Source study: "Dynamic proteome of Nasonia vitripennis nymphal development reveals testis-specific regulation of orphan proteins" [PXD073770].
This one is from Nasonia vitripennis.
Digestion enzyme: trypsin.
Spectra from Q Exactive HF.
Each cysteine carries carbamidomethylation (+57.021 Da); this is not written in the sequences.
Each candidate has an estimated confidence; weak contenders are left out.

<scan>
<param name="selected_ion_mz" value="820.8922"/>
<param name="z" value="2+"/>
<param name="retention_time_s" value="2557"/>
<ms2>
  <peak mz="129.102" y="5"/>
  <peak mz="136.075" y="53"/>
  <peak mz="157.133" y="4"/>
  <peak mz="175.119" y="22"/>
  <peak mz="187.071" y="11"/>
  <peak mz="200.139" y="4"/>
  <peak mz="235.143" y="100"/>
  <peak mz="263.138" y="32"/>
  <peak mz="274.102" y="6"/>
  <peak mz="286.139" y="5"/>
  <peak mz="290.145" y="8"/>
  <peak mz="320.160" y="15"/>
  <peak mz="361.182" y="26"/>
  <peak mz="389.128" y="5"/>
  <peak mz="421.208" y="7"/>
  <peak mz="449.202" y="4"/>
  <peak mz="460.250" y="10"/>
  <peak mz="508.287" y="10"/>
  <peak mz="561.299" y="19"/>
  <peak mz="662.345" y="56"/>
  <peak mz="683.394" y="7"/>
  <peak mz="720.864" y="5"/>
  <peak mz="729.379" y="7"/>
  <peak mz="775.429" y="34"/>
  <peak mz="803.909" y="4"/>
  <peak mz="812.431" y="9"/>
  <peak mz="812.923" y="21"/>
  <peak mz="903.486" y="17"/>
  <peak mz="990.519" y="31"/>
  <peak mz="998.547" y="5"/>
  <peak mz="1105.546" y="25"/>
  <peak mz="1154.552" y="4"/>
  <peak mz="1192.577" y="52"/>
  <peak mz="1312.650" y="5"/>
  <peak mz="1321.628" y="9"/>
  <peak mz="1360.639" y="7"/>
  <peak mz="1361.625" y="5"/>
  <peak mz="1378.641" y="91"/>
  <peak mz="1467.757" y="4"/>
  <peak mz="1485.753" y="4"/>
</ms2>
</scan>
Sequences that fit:
1. YVGESDSQITTVADR, 0.99
Matched intensity: 87%; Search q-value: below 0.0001; Observed mass: 1639.770 Da
Peaks accounted for:
  175.119 y1
  290.145 y2
  361.182 y3
  460.250 y4
  561.299 y5
  662.345 y6
  775.429 y7
  903.486 y8
  990.519 y9
  1105.546 y10
  1192.577 y11
  1321.628 y12
  1378.641 y13
  263.138 b2
  320.160 b3
  449.202 b4
  1360.639 y13-H2O
  1361.625 y13-NH3
  235.143 a2
  421.208 a4
  187.071 internal GE
  274.102 internal GES
  286.139 internal VGE
  389.128 internal GESD
  136.075 immonium Y